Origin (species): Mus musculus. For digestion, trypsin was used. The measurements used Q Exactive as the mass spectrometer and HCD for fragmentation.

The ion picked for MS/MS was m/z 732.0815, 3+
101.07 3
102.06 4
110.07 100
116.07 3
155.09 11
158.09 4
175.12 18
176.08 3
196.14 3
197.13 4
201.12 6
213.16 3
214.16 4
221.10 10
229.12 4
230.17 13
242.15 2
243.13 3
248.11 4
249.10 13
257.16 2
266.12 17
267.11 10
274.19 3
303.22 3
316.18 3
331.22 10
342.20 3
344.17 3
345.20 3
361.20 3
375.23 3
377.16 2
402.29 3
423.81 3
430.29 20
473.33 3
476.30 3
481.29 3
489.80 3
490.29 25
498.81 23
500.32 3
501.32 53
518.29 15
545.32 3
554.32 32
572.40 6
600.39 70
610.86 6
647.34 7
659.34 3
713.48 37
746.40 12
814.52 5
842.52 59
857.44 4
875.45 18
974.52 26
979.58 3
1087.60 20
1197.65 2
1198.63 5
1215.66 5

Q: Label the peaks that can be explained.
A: y1 175.12, y2 274.19, y3 375.23, y4 518.29, y5 647.34, y6 746.40, y7 875.45, y8 974.52, y9 1087.60, y10 1215.66, b1 331.22, b2 430.29, b3 501.32, b4 600.39, b5 713.48, b6 842.52, b7 979.58, b7++ 490.29, b8++ 554.32, b9++ 610.86, y1-NH3 158.09, y2-NH3 257.16, y7-H2O 857.44, y10-H2O 1197.65, y10-NH3 1198.63, b7-H2O++ 481.29, b8-H2O++ 545.32, a1 303.22, a2 402.29, a3 473.33, a4 572.40, a6 814.52, internal TV 201.12, internal VL 213.16, internal QL-CO 214.16, internal VE 229.12, internal QL 242.15, internal LE 243.13, internal EH-H2O 249.10, internal HQ 266.12, internal EH 267.11, internal VLE 342.20, imm. Q 101.07, imm. E 102.06, imm. H 110.07, tag ion 230.17

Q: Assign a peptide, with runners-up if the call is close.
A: [+229.1629]-TVAVLEHQLVEVEE[+14.0157]TVR
Confidence in the match: 85%

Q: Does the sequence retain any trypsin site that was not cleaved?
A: Count: 0.

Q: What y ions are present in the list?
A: y1, y2, y3, y4, y5, y6, y7, y8, y9 and y10.